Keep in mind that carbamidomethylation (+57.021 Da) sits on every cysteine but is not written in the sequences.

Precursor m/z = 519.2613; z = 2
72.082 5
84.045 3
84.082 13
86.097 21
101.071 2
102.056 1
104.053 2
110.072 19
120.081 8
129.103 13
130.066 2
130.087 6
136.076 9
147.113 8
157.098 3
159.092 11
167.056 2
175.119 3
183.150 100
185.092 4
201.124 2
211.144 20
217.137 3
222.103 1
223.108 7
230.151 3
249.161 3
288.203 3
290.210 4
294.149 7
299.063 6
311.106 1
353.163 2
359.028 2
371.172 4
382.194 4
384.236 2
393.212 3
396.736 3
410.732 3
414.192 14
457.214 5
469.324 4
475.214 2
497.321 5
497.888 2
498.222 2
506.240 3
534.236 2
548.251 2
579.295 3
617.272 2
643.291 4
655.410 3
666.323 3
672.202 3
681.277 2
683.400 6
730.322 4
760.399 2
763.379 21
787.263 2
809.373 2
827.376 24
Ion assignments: 183.150 (a2+), 827.376 (y6+), 86.097 (L/I immonium), 763.379 (y6-CH4SO+), 211.144 (b2+), 414.192 (y6++), 84.082 (K-NH3 immonium), 129.103 (y1-H2O+), 159.092 (W immonium), 136.076 (Y immonium), 147.113 (y1+), 294.149 (y2+), 130.087 (y1-NH3+), 457.214 (y3+), 382.194 (y6-CH4SO++), 730.322 (y5+), 371.172 (int PSW), 185.092 (int PS), 643.291 (y4+), 666.323 (y5-CH4SO+), 230.151 (y2-CH4SO+), 579.295 (y4-CH4SO+), 393.212 (y3-CH4SO+), 157.098 (int PS-CO), 809.373 (y6-H2O+), 104.053 (M immonium), 534.236 (int PSWY), 353.163 (int PSW-H2O), 311.106 (int YM(+15.99))
Putative peptide: PIPSWYM(+15.99)K
Certainty: almost certain
PTMs: oxidation on M7
Calculated mass: 1036.5052 Da
Mass error: +2.8 ppm
Cleavages seen: 6 of 7
Protein match: Msx2-interacting protein (SPEN, Q96T58)
Species: Homo sapiens
Neutral mass: 1036.508 Da

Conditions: organism=Homo sapiens. Experimental condition: treatment: SP1 motif DNA; method: label-free; digestion: trypsin and LysC. Proteolysis: trypsin. Peptides were fragmented with HCD.